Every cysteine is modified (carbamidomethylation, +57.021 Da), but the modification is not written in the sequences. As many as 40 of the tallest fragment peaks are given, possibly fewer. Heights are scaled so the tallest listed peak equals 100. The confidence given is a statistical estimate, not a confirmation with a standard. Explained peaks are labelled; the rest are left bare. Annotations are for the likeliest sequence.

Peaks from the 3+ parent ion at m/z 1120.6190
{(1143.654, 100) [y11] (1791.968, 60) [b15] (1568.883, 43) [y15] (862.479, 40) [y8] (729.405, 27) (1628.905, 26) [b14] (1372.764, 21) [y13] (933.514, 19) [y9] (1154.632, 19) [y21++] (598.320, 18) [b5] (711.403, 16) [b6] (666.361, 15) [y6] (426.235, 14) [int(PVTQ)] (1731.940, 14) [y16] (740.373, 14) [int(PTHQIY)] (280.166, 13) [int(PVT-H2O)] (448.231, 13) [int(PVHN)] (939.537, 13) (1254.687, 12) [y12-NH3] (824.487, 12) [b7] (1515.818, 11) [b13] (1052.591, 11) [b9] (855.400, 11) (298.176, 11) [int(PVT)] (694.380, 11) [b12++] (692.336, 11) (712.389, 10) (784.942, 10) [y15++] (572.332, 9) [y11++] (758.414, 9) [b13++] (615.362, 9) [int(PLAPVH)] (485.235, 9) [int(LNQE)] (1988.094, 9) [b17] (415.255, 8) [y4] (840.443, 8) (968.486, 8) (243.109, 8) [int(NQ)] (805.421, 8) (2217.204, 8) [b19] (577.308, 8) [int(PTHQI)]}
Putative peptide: LLNQELLLN[Deamidated]PTHQIYPVTQPLAPVHNPISV
Conf.: 90%
Modified residues: deamidation on N9
Chemical formula: C155H247N39O44
Theoretical neutral mass: 3358.8289 Da
Mass error: +1.9 ppm
Share of listed intensity explained: 86%
Bond coverage: 14 of 29
Species: Homo sapiens
Precursor neutral mass: 3358.835 Da

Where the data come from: Source organism: Homo sapiens. Recorded for this sample: material: breast milk. Fragmented using HCD.